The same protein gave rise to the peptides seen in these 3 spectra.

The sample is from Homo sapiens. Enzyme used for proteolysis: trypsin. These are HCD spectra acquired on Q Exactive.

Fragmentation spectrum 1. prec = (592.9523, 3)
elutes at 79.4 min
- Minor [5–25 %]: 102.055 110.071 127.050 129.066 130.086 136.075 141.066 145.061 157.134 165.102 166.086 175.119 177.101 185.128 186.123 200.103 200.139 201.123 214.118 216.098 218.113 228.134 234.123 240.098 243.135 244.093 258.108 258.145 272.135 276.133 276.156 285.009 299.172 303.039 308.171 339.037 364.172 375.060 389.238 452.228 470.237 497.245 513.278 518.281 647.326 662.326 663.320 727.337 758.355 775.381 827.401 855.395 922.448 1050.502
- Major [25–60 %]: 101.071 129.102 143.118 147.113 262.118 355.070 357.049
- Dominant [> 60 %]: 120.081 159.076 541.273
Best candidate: RDPTAE[Carbamidomethyl]QFQEELEK, 90%
Matched peaks: 147.113 y1; 276.156 y2; 389.238 y3; 518.281 y4; 647.326 y5; 775.381 y6; 922.448 y7; 1050.502 y8; 272.135 b2; 470.237 b4; 541.273 b5; 727.337 b6; 364.172 b6++; 855.395 b7; 129.102 y1-H2O; 130.086 y1-NH3; 258.145 y2-H2O; 758.355 y6-NH3; 452.228 b4-H2O; 513.278 a5; 827.401 a7; 101.071 imm(Q); 102.055 imm(E); 120.081 imm(F)

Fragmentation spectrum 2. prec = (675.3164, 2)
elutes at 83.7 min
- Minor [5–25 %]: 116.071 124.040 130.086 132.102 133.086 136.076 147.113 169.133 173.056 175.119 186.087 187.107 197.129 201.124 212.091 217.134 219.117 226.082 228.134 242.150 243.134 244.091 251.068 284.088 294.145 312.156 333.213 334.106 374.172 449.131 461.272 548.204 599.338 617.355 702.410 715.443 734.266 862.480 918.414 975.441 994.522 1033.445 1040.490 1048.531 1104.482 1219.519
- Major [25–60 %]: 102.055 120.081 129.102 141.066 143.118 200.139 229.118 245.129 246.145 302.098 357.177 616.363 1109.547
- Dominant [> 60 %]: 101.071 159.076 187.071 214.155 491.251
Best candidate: GEDGEM[Oxidation]VKLENL, 99%
Matched peaks: 132.102 y1; 246.145 y2; 616.363 y5; 715.443 y6; 862.480 y7; 1048.531 y9; 187.071 b2; 302.098 b3; 734.266 b7; 975.441 b9; 1104.482 b10; 228.134 y2-H2O; 229.118 y2-NH3; 357.177 y3-H2O; 599.338 y5-NH3; 284.088 b3-H2O; 1040.490 b10-CH4SO; 159.076 a2; 334.106 int(GEM[Oxidation]); 449.131 int(DGEM[Oxidation]); 102.055 imm(E)

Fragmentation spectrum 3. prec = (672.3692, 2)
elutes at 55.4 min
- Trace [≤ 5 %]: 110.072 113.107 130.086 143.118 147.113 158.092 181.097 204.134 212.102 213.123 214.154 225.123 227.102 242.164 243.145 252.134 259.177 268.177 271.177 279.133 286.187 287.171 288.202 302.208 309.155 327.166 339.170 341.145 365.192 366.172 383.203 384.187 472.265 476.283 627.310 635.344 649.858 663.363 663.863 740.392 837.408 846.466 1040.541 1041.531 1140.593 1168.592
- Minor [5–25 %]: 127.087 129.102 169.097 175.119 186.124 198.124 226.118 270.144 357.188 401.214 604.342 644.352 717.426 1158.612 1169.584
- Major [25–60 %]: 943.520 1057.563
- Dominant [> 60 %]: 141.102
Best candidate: [Carbamidomethyl]-KTNPEIQSTLR, 85% or something unlisted, 15%
Matched peaks: 175.119 y1; 288.202 y2; 476.283 y4; 604.342 y5; 717.426 y6; 846.466 y7; 943.520 y8; 472.265 y8++; 1057.563 y9; 1158.612 y10; 186.124 b1; 287.171 b2; 401.214 b3; 627.310 b5; 740.392 b6; 158.092 y1-NH3; 271.177 y2-NH3; 1040.541 y9-NH3; 1140.593 y10-H2O; 270.144 b2-NH3; 383.203 b3-H2O; 384.187 b3-NH3; 259.177 a2; 663.363 p-H2O++; 212.102 int(NP); 227.102 int(PE); 341.145 int(NPE); 663.863 p-H2O++ M+1

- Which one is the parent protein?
  Caspase-14 (CASP14, P31944).

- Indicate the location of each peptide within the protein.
  RDPTAEQFQEELEK (54-67), GEDGEMVKLENL (97-108), KTNPEIQSTLR (226-236).

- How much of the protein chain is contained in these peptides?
  15% of the sequence (37 out of 242 residues).